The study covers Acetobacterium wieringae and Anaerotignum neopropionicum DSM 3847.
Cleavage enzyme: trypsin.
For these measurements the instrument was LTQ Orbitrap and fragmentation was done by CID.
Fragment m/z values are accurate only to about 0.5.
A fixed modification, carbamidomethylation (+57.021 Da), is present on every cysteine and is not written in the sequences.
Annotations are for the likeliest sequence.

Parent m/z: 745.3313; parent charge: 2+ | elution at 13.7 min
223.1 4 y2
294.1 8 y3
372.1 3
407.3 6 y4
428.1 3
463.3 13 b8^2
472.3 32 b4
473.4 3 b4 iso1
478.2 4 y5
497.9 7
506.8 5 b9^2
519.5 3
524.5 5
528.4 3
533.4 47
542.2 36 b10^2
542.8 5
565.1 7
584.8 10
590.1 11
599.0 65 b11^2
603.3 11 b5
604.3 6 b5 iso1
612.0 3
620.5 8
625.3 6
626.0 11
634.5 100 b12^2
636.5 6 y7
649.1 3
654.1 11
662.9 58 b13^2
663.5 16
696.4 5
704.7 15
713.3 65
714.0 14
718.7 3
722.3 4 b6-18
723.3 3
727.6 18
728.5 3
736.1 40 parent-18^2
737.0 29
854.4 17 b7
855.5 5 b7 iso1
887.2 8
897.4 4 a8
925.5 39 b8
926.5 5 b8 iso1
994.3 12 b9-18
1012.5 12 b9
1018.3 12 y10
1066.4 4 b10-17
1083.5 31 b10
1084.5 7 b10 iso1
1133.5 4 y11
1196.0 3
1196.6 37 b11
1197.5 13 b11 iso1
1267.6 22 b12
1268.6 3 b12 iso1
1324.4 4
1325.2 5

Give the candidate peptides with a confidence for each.
1. AREDMHNASALAGM[Oxidation], probability 0.99

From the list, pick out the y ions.
y2, y3, y4, y5, y7, y10 and y11.